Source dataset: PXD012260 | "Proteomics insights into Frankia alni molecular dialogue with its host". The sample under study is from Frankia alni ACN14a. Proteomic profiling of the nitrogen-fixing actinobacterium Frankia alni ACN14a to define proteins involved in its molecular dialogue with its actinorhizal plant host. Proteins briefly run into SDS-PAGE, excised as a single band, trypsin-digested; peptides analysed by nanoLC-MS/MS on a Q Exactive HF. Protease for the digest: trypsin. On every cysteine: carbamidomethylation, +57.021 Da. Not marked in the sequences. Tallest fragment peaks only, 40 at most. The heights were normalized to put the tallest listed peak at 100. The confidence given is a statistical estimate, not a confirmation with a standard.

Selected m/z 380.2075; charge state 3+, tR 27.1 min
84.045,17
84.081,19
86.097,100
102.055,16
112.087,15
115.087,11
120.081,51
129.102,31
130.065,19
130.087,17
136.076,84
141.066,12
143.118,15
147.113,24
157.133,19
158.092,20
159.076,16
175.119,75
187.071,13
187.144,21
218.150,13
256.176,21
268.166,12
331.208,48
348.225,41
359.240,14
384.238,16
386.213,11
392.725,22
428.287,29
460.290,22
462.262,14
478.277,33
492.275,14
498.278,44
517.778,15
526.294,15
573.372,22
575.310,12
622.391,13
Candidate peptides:
1) RVQNYFGVR	99%
Modified residues: none; Mass error: -3.2 ppm; Explained intensity: 41%; Bonds covered: 6 of 8; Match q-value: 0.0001; Measured neutral mass: 1137.601 Da; Order taken from the database: R1-V2, G7-V8
Fragment ions: 84.045: imm. Q-NH3, 112.087: imm. R-NH3, 120.081: b2-NH3++, 136.076: imm. Y, 158.092: y1-NH3, 175.119: y1, 256.176: b2, 331.208: y3, 384.238: b3, 478.277: y4, 498.278: b4